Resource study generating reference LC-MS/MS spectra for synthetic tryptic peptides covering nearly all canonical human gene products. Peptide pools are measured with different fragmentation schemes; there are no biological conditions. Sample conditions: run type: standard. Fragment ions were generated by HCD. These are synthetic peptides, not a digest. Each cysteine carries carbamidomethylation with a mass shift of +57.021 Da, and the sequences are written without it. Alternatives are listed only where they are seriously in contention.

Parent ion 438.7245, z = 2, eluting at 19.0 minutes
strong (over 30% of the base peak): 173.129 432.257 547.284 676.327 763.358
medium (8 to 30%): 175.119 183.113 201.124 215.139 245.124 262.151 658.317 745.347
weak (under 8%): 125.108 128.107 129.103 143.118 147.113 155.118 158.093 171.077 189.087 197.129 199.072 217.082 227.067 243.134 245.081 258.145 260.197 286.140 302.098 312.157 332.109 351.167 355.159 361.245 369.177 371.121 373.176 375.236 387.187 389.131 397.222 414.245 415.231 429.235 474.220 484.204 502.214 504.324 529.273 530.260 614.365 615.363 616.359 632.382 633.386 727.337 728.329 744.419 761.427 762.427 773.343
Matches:
1. LSEDGISR 99%
Modifications: none; Formula: C35H61N11O15; Error: -0.5 ppm; Matched intensity: 85%; Bonds covered: 7 of 7; Observed mass: 875.434 Da
Peaks accounted for:
158.093,y1-NH3
173.129,a2
175.119,y1
183.113,b2-H2O
189.087,int(SE-CO)
199.072,int(SE-H2O)
201.124,b2
217.082,int(SE)
245.124,y2-NH3
258.145,int(GIS)
262.151,y2
286.140,int(DGI)
302.098,int(EDG)
312.157,b3-H2O
332.109,int(SED)
373.176,y7-H2O²⁺
375.236,y3
389.131,int(SEDG)
414.245,y4-H2O
415.231,y4-NH3
432.257,y4
474.220,a5
484.204,b5-H2O
502.214,b5
529.273,y5-H2O
530.260,y5-NH3
547.284,y5
658.317,y6-H2O
676.327,y6
745.347,y7-H2O
763.358,y7